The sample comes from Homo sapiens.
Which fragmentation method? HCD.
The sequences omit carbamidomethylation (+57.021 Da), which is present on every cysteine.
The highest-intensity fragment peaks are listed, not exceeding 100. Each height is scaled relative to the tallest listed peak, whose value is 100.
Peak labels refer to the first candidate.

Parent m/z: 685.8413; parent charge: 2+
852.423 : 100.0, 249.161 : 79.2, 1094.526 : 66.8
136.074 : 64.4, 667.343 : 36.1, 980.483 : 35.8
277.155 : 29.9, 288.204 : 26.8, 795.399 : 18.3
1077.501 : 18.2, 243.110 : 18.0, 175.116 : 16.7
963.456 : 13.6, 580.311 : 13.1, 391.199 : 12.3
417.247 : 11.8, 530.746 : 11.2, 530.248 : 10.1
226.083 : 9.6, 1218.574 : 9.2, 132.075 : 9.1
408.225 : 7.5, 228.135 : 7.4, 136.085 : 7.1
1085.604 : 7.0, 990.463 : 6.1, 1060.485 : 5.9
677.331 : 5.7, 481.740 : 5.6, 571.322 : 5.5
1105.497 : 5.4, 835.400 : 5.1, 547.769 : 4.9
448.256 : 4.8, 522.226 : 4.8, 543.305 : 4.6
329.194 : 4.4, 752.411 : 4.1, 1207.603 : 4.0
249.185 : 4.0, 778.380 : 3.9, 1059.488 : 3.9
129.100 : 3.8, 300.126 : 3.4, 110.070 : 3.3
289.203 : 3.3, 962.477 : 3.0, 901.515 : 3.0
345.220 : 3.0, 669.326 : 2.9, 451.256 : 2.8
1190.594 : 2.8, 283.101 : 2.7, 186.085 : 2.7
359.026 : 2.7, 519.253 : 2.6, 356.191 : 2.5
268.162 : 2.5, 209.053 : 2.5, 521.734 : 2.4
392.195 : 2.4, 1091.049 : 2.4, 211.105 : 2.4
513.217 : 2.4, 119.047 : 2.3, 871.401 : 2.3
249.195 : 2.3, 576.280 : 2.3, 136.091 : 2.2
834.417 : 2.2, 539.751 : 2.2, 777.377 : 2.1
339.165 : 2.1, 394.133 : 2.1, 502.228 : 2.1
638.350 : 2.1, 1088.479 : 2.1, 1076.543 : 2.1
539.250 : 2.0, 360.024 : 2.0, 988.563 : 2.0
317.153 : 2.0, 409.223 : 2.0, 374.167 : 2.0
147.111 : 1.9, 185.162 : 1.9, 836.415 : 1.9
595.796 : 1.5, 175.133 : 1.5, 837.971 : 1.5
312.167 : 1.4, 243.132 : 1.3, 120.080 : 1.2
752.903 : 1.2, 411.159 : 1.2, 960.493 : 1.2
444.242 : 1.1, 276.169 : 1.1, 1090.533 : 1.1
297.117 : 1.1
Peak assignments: [(288.20, "y2"), (417.25, "y3"), (580.31, "y4"), (667.34, "y5"), (795.40, "y6"), (852.42, "y7"), (980.48, "y8"), (1094.53, "y9"), (547.77, "y9^2"), (1207.60, "y10"), (277.16, "b2"), (391.20, "b3"), (519.25, "b4"), (576.28, "b5"), (778.38, "y6-NH3"), (834.42, "y7-H2O"), (835.40, "y7-NH3"), (962.48, "y8-H2O"), (963.46, "y8-NH3"), (481.74, "y8-H2O^2"), (1077.50, "y9-NH3"), (539.25, "y9-NH3^2"), (1190.59, "y10-NH3"), (595.80, "y10-NH3^2"), (502.23, "b4-NH3"), (249.16, "a2"), (677.33, "parent-NH3^2"), (228.14, "internal-LN"), (243.11, "internal-NQ"), (356.19, "internal-LNQ"), (136.07, "imm. Y"), (539.75, "y9-NH3^2 M+1")]
Sequence: YLNQGQSYEIR 0.99
Calculated mass: 1369.6626 Da | Intensity explained: 71% | Bonds covered: 9 of 10 | Neutral mass: 1369.668 Da | Residues the ladder does not order: I10-R11